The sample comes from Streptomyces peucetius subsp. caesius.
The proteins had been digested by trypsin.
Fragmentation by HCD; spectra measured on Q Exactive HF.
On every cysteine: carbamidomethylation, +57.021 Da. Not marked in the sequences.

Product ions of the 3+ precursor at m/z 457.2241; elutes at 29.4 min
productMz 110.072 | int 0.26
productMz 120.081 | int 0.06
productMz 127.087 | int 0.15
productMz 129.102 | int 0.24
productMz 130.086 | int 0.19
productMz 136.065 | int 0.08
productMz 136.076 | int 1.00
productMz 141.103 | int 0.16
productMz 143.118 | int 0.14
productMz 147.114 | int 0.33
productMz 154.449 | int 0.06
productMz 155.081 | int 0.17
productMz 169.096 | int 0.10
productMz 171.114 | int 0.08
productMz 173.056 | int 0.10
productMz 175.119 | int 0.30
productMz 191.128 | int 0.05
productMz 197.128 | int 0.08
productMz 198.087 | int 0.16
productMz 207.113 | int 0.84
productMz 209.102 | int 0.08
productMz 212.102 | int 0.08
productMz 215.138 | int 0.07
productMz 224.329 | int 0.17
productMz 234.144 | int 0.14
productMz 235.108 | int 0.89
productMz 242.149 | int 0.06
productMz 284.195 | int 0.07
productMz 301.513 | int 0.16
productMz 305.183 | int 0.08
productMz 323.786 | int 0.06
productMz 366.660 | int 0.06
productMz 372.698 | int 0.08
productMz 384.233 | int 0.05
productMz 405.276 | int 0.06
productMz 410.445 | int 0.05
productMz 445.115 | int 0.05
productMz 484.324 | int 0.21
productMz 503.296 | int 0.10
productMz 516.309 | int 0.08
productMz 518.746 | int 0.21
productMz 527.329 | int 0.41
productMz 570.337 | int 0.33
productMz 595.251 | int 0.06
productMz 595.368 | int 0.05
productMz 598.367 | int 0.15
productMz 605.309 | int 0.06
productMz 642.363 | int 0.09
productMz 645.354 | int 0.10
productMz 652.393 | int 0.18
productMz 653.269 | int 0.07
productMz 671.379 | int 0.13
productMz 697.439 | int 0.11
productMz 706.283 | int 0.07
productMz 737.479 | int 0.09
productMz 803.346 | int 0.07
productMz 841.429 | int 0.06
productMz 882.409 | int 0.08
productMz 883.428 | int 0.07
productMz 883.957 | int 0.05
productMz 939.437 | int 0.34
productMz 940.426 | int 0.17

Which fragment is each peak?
[(110.072, "H immonium"), (127.087, "internal-PG-CO"), (129.102, "y1-H2O"), (130.086, "y1-NH3"), (136.076, "Y immonium"), (143.118, "internal-AV-CO"), (147.114, "y1"), (155.081, "internal-PG"), (171.114, "internal-AV"), (197.128, "internal-VP"), (207.113, "a2"), (209.102, "internal-HA"), (212.102, "internal-PGG"), (234.144, "y2"), (235.108, "b2"), (305.183, "y3"), (518.746, "y10++"), (595.251, "internal-PGGGYY"), (605.309, "y5"), (882.409, "y8"), (939.437, "y9")]

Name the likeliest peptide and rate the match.
YAVPGGGYYHASK
Reliability: high, 99%